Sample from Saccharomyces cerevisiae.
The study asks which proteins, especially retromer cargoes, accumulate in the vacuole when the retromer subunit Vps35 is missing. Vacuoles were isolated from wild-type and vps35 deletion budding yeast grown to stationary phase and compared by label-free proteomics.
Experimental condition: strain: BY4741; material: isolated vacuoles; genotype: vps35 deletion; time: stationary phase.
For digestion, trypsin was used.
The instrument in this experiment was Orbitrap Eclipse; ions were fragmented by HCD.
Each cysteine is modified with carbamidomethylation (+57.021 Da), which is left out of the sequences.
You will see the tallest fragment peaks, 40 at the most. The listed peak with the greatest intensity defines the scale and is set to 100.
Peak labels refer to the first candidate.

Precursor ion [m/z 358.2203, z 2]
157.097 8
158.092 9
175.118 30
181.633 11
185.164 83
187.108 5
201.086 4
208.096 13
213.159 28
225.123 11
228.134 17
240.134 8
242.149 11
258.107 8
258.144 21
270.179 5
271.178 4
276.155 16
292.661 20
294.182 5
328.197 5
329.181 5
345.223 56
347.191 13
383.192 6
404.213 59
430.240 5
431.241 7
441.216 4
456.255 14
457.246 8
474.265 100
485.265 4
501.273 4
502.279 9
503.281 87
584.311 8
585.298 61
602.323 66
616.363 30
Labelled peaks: a2 185.16, b2 213.16, int VGA 228.13, int GAE 258.11, y2-H2O 258.14, int LVG 270.18, y2 276.16, y3-H2O 329.18, y3 347.19, y4 404.21, y5-H2O 485.27, y5 503.28, y6 616.36
Putative peptide: VLVGAEK
P(correct): 99%
Mods: none
Calculated monoisotopic mass: 714.4276 Da
Precursor mass error: -2.2 ppm
Share of listed intensity explained: 43%
Source protein: Eisosome protein 1 (EIS1, Q05050)
Neutral mass: 714.426 Da
Order not shown by the fragments: E6-K7